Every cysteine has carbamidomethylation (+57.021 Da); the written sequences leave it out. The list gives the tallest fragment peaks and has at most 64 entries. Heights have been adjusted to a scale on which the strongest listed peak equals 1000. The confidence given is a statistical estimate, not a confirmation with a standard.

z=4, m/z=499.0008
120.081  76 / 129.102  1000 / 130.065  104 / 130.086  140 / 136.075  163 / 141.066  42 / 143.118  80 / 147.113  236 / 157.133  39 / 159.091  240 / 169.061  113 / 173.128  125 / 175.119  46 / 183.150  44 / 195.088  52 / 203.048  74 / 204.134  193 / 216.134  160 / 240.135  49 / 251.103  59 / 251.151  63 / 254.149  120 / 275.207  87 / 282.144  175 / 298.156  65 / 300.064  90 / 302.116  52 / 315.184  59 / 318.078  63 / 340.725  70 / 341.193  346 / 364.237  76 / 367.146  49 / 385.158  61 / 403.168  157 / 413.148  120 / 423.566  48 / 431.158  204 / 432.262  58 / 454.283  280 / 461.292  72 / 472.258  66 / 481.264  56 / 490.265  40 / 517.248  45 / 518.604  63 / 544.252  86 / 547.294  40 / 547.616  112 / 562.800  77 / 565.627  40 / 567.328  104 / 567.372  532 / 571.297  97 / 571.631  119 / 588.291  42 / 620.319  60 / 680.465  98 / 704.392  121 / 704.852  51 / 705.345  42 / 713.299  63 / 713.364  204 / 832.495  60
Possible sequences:
  [Gln->pyro-Glu]-QGLASKWDYEKNEWKK - 99%
Molecular formula: C92H133N23O27; Monoisotopic mass: 1991.9741 Da; Error: -0.0 ppm; Explained intensity: 46%; Observed mass: 1991.974 Da
Fragment ions: 129.102 y1-H2O | 159.091 imm. W | 147.113 y1 | 713.364 y10²⁺ | 282.144 b3 | 136.075 imm. Y | 130.086 y1-NH3 | 704.392 y5 | 254.149 a3 | 571.631 y13³⁺ iso1 | 169.061 b2 | 547.616 y12³⁺ | 571.297 y13³⁺ | 275.207 y2 | 562.800 y8²⁺ | 461.292 y3 | 472.258 y7-H2O²⁺ | 518.604 y11³⁺ | 620.319 y9²⁺ | 481.264 y7²⁺ | 704.852 y10-NH3²⁺ | 517.248 int SKWD | 141.066 a2

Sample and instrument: The biological source of the sample is Homo sapiens. Sample details: clinical group: histologically normal; time: adult; material: frontal cortex; extract: basic reversed-phase peptide fractionation; method: basic reversed-phase fractionation, LTQ Orbitrap Elite; fraction: 18. Frag. method: HCD.